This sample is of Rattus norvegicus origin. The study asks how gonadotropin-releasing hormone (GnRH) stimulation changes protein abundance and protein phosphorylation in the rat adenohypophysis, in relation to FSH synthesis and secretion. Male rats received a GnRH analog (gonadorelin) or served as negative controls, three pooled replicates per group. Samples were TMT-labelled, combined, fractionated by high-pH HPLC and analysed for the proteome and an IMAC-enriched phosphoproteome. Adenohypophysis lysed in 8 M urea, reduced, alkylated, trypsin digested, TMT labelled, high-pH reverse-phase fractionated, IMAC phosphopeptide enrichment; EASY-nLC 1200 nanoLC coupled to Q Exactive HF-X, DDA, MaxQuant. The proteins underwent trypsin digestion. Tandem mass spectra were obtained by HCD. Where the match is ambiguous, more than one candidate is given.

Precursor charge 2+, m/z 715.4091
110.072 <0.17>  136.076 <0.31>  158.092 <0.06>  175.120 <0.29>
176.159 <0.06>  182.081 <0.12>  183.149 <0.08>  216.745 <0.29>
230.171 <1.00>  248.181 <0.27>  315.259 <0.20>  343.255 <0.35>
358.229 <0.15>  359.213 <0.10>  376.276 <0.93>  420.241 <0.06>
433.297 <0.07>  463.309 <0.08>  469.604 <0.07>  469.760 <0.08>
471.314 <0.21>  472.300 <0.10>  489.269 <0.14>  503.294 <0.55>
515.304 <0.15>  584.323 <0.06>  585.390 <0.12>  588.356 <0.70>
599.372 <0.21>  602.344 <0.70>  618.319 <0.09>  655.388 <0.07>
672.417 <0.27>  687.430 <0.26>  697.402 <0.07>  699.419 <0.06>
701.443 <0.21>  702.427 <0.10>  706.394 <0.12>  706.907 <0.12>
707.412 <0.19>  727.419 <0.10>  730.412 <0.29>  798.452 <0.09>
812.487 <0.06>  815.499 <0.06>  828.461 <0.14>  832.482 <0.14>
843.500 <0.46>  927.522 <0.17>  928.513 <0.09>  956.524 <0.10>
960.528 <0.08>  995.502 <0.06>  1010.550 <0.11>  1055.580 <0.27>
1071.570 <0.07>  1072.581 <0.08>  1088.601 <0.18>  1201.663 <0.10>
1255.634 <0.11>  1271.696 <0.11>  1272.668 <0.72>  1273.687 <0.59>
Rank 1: (tmt)-QMLPLN(deam)TNIR
Conf.: 99%
PTMs: a TMT 6/10/11-plex tag on the N-terminus and deamidation on N6; Molecular formula: C59[13C]4H109N16[15N]O18S; Theoretical neutral mass: 1428.7962 Da; Precursor error: +5.2 ppm; Bond coverage: 7 of 9; Source protein: Exportin-1 (Xpo1, Q80U96); Position in protein: 296-305; Organism: Rattus norvegicus; Observed mass: 1428.804 Da; Order taken from the database: T7-I9
Annotated peaks: y1-NH3 (158.092); y1 (175.120); tag ion (230.171); b1 (358.229); b2 (489.269); y4 (503.294); b3 (602.344); y5 (618.319); b4 (699.419); precursor-H2O^2+ (706.394); b5 (812.487); y7 (828.461); b6 (927.522); b7-H2O (1010.550); y9 (1072.581)